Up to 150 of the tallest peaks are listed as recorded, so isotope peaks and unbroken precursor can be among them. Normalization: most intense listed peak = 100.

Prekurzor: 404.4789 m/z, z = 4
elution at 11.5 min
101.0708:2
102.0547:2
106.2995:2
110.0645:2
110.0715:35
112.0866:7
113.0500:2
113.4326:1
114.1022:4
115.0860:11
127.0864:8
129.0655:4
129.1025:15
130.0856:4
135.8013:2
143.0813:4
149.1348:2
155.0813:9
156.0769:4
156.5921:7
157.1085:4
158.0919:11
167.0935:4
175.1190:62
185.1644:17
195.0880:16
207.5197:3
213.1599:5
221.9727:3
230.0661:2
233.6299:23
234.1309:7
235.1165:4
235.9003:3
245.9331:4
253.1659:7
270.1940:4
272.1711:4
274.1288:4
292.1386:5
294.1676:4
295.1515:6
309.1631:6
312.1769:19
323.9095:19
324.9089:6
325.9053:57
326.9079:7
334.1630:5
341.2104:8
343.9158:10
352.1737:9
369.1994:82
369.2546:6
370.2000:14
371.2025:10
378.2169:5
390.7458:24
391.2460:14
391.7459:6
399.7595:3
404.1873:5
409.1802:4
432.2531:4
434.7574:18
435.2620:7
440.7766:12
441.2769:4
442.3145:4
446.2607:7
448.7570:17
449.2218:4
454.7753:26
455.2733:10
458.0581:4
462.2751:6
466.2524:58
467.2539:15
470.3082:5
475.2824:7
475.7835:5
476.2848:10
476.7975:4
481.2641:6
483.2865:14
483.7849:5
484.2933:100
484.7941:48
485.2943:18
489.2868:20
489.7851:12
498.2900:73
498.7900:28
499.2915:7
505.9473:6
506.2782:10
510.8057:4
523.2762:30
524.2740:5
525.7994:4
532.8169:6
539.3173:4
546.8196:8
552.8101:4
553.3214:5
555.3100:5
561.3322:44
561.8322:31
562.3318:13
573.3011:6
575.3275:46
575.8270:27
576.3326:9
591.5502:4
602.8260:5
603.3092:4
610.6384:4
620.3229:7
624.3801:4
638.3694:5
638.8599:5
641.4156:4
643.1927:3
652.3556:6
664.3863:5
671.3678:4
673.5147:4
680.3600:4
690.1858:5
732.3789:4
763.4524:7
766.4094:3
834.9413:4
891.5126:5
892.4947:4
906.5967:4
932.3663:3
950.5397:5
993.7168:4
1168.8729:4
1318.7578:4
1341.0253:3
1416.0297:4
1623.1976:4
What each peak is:
175.1190 y1+ +R
312.1769 y2+ +H
156.5921 y2++
369.1994 y3+ +G
466.2524 y4+ +P
233.6299 y4++
523.2762 y5+ +G
620.3229 y6+ +P
573.3011 y11++
505.9473 y14+++ +LRT
213.1599 b2+ +VL
470.3082 b4+ +RT
624.3801 b6+ +PG
390.7458 b7++ +R
454.7753 b8++ +Q
498.2900 b9++ +S
546.8196 b10++ +P
575.3275 b11++ +G
157.1085 y1-H2O+
158.0919 y1-NH3+
294.1676 y2-H2O+
295.1515 y2-NH3+
352.1737 y3-NH3+
449.2218 y4-NH3+
763.4524 b7-NH3+
891.5126 b8-NH3+
446.2607 b8-NH3++
489.2868 b9-H2O++
185.1644 a2+
442.3145 a4+
127.0864 internal PG-CO
155.0813 internal PG
167.0935 internal GH-CO
195.0880 internal GH
270.1940 internal LR
292.1386 internal PGH
101.0708 imm Q
110.0715 imm H
112.0866 imm R-NH3
234.1309 y4++ isotope
370.2000 y3+ isotope
391.2460 b7++ isotope
391.7459 b7++ 2nd isotope
455.2733 b8++ isotope
467.2539 y4+ isotope
489.7851 b9-H2O++ isotope
498.7900 b9++ isotope
499.2915 b9++ 2nd isotope
506.2782 y14+++ isotope
575.8270 b11++ isotope
576.3326 b11++ 2nd isotope
Putative peptide: VLRTPGRQSPGPGHR, probability 99%
Calculated mass: 1613.8863 Da
Error: +0.1 ppm
Intensity explained: 52%
Bond coverage: 12 of 14

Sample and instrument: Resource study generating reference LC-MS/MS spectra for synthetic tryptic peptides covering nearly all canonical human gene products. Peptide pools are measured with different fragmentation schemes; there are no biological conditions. Sample conditions: run type: standard. Peptide fragmentation: HCD. No biological sample was used; the peptides were synthesised.